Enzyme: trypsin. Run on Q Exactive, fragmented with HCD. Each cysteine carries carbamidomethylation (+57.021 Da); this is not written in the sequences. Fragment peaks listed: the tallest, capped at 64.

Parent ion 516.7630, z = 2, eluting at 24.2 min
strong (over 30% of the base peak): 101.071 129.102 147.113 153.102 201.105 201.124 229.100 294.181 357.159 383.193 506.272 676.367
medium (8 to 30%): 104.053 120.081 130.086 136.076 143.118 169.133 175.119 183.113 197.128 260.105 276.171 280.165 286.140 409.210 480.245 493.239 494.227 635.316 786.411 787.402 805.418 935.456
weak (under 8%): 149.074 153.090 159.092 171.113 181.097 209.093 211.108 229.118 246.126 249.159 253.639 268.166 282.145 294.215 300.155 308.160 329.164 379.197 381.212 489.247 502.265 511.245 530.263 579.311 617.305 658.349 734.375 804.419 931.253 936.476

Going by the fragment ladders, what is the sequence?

The precursor, m/z 516.7630 with charge state 2+, has neutral mass 1031.511 Da.

The y series is read from the C-terminus and starts from water plus a proton (19.018):
y1 147.113: +128.095 = K
y2 294.181: +147.068 = F
y3 409.210: +115.029 = D
y4 480.245: +71.035 = A
y5 579.311: +99.066 = V
y6 676.367: +97.056 = P
y7 804.419: +128.052 = Q
y8 935.456: +131.037 = M
Intact peptide (MH+) less the final y ion: 97.06 = P

b fragments, read from the N-terminus, starting with one proton (1.007):
b2 229.100: +228.093 = maybe D + L/I, or E + V, or M + P, or N + N; order not shown
b3 357.159: +128.059 = Q

The peptide matched here is PMQPVADFK; its mass is calculated as 1031.511 Da.

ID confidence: 99%
Peaks accounted for: 101.07 imm Q | 104.05 imm M | 120.08 imm F | 129.10 y1-H2O | 130.09 y1-NH3 | 143.12 int. VA-CO | 147.11 y1 | 169.13 int. PV-CO | 171.11 int. VA | 197.13 int. PV | 201.11 a2 | 229.10 b2 | 260.11 int. MQ | 268.17 int. PVA | 276.17 y2-H2O | 286.14 int. VAD | 294.18 y2 | 329.16 a3 | 357.16 b3 | 383.19 int. PVAD | 409.21 y3 | 480.25 y4 | 530.26 int. PVADF | 579.31 y5 | 658.35 y6-H2O | 676.37 y6 | 786.41 y7-H2O | 787.40 y7-NH3 | 804.42 y7 | 935.46 y8